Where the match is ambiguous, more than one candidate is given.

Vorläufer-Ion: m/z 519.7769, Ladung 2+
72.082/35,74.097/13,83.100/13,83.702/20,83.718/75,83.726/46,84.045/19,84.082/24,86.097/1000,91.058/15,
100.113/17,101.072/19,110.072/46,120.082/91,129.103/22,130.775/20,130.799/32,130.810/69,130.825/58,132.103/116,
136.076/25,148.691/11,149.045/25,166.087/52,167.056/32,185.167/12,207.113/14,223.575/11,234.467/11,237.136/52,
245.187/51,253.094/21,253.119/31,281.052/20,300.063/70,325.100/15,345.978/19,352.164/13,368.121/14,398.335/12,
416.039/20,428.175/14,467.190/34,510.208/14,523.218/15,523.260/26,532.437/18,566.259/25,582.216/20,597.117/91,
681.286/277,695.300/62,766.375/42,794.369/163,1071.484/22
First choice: VHDDVDIIL (prob. 99%)
PTMs: none; Elemental formula: C46H75N11O16; Precursor error: -0.1 ppm; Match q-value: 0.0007; Protein: Costars family protein ABRACL (ABRACL, Q9P1F3); Organism: Homo sapiens; Measured neutral mass: 1037.539 Da; Order not fixed by the main ion series: V1-H2
Peak labels: {"72.082": "Imm-V", "86.097": "Imm-L/I", "110.072": "Imm-H", "132.103": "y1", "237.136": "b2", "245.187": "y2", "253.094": "int HD", "352.164": "b3", "368.121": "int HDD", "467.190": "b4", "566.259": "b5", "681.286": "b6", "766.375": "a7", "794.369": "b7"}

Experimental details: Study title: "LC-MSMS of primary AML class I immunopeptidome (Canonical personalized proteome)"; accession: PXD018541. Derived from Homo sapiens. Sample conditions: material: leukemic blasts; clinical group: acute myeloid leukemia; extract: MHC class I peptides. No protease was used to prepare these peptides. Data acquired on Q Exactive HF.